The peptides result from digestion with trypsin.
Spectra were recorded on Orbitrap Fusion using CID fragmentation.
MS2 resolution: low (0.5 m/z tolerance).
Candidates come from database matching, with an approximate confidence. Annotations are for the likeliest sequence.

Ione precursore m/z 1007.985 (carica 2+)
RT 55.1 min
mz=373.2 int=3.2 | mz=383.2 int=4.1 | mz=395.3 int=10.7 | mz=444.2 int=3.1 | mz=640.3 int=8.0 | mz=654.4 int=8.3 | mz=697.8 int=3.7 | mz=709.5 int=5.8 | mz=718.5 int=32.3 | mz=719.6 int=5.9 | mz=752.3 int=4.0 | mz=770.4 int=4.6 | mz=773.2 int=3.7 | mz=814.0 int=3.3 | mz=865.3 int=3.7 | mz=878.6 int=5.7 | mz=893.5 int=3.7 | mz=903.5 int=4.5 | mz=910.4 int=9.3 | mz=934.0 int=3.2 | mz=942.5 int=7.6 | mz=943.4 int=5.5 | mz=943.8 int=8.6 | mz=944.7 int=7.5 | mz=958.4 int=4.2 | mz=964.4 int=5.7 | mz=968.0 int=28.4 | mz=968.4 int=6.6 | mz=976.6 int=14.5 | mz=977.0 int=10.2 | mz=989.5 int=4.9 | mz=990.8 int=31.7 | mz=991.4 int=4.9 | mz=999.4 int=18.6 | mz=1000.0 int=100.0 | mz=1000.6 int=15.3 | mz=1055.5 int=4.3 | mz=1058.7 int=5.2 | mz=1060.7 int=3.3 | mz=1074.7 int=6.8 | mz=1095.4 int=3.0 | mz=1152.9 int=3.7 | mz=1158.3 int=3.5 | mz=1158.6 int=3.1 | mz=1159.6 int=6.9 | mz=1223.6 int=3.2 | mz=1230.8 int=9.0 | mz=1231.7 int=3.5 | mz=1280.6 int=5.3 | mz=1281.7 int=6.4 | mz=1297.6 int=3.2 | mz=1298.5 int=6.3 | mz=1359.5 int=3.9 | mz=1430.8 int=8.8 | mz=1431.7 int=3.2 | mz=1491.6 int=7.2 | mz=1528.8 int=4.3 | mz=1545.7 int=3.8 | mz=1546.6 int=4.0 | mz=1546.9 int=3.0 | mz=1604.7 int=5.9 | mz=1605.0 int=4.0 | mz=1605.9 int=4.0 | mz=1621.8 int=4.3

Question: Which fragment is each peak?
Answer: 395.3 y3+; 718.5 y6+; 942.5 y8+; 1158.6 y10+; 958.4 b10+; 1297.6 b13+; 383.2 b4-NH3+; 640.3 b7-NH3+; 1055.5 b11-H2O+; 1280.6 b13-NH3+; 719.6 y6+ isotope; 943.4 y8+ isotope

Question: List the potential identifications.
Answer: QGTIADAEATDSHPIITM[Oxidation]K
Posterior probability: 0.99

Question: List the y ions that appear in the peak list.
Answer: y3, y6, y8 and y10.

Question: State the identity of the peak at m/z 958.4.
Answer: The peak at m/z 958.4 is assigned to b10+, which represents the first 10 residues (QGTIADAEAT), charge 1+.